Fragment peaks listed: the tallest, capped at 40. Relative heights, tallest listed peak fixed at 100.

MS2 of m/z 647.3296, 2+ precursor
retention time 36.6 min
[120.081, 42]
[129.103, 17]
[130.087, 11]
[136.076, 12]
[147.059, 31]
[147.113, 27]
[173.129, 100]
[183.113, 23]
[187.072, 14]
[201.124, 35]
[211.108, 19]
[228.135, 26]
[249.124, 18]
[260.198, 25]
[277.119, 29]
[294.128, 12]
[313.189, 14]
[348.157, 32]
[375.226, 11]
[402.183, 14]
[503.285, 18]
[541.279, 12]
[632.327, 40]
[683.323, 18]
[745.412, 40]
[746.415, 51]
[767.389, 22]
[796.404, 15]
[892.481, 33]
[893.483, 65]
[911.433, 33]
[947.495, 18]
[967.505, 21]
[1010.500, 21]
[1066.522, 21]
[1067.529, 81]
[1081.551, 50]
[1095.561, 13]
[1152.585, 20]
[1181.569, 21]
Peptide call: LNC[+71.0371]FLEQDLK [probable]
Modifications: propionamide on C3
Molecular formula: C57H92N14O18S
Calculated mass: 1292.6435 Da
Precursor mass error: +0.9 ppm
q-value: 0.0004
Protein match: Kinesin-like protein KIF11 (KIF11, P52732)
Taxon: Homo sapiens
Precursor neutral mass: 1292.645 Da
Order taken from the database: L1-N2
Peak labels:
147.113,y1
260.198,y2
375.226,y3
503.285,y4
632.327,y5
745.412,y6
892.481,y7
1066.522,y8
228.135,b2
402.183,b3
129.103,y1-18
130.087,y1-17
211.108,b2-17
120.081,immonium F

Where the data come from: The analysed material came from Homo sapiens. Conditions of this sample: strain: HEK-293T; material: cells; genotype: Flag-CDK4 overexpression; treatment: anti-Flag immunoprecipitation; time: 48 h after transfection; extract: Flag M2-agarose pull-down, SDS-PAGE. The peptides come from proteins digested with trypsin. Instrument and fragmentation method: Orbitrap Fusion Lumos, HCD.